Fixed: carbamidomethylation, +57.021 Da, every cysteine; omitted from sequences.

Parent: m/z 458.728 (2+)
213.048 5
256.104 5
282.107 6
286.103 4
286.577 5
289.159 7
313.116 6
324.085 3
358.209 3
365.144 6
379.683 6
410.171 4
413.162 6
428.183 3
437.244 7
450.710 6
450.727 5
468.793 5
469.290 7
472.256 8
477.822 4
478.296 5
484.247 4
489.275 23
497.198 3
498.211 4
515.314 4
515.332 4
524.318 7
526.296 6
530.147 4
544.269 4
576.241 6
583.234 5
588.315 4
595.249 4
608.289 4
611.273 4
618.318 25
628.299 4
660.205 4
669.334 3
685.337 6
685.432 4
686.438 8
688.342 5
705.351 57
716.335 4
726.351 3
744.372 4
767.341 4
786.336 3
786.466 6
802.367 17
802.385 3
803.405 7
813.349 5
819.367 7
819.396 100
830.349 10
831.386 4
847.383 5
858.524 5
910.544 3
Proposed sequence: PNSESINR
How sure: near certain, 99%
Mods: none
Calculated monoisotopic mass: 915.4410 Da
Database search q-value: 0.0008
Source protein: Protein translocase subunit SecA (secA, A5F9W6)
Protein positions: 1049-1056
Species: Flavobacterium johnsoniae
Precursor neutral mass: 915.441 Da
Stretches of unproven order: S5-I6, N7-R8
Peak labels: 282.107 -> b3-NH3+ | 289.159 -> y2+ | 410.171 -> b4-H2O+ | 428.183 -> b4+ | 472.256 -> y4-NH3+ | 489.275 -> y4+ | 497.198 -> b5-H2O+ | 611.273 -> b6-NH3+ | 618.318 -> y5+ | 628.299 -> b6+ | 705.351 -> y6+ | 802.367 -> y7-NH3+ | 819.396 -> y7+

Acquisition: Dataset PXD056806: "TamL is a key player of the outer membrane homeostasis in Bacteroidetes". Sample organism: Flavobacterium johnsoniae. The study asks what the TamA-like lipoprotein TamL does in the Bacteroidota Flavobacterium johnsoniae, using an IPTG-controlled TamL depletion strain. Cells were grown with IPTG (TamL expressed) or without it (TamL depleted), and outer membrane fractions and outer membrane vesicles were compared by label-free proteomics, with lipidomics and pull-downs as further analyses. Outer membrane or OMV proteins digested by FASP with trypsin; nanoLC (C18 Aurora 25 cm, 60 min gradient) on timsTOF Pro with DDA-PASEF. The sample: medium: CYE medium. The peptides come from proteins digested with trypsin. Recorded on timsTOF Pro.